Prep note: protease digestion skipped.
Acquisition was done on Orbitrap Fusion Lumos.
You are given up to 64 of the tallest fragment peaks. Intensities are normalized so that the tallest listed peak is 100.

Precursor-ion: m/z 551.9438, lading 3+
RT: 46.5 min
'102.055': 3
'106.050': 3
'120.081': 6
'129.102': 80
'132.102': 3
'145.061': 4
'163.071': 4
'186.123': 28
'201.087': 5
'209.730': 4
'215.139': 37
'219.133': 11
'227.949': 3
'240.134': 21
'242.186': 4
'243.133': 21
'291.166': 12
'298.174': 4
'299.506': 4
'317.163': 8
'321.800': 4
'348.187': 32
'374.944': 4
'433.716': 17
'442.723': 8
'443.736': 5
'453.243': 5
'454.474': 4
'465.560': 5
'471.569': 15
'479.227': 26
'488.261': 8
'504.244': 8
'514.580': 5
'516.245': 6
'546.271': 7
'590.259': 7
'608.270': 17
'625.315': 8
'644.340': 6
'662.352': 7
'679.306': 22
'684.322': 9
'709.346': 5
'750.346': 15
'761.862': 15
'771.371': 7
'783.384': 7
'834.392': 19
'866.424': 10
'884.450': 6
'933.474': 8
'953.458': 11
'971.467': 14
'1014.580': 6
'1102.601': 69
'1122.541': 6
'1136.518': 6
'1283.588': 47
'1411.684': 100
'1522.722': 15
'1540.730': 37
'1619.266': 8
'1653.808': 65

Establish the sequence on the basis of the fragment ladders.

Precursor m/z 551.9438 at 3+ works out to 1652.810 Da neutral mass.

y series (read from the C-terminus; start 19.018, water plus a proton):
y1 106.050: +87.032 = S
y2 163.071: +57.021 = G
y3 291.166: +128.095 = K
y4 348.187: +57.021 = G
y5 479.227: +131.040 = M
y6 608.270: +129.043 = E
y7 679.306: +71.036 = A
y8 750.346: +71.040 = A
y? 1136.518: +386.172 = a stretch that the mass alone does not identify
y? 1283.588: +147.070 = F
y? 1411.684: +128.096 = K
y? 1540.730: +129.046 = E
Gap between the last y ion and the whole peptide (MH+): 113.09 = L/I

So far the sequence reads LEKF[gap 386.172]AAEMGKGS, with masses in place of the unread parts. Each L may be isoleucine.

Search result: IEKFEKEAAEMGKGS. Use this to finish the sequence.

EKE accounts for the 386.172 gap (calc. 386.180).
Peptide mass: 1652.808 Da (calculated).

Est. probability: 99%
Fragment annotation: 102.055 is imm E, 106.050 is y1, 120.081 is imm F, 145.061 is y2-18, 163.071 is y2, 186.123 is internal GK, 201.087 is internal EA, 215.139 is a2, 243.133 is b2, 291.166 is y3, 317.163 is internal MGK, 348.187 is y4, 443.736 is b7-18(2+), 479.227 is y5, 488.261 is b8(2+), 504.244 is y10(2+), 546.271 is precursor-17(3+), 590.259 is y6-18, 608.270 is y6, 679.306 is y7, 750.346 is y8, 761.862 is y14-18(2+), 1136.518 is y11, 1283.588 is y12, 1411.684 is y13, 1522.722 is y14-18, 1540.730 is y14, 1653.808 is precursor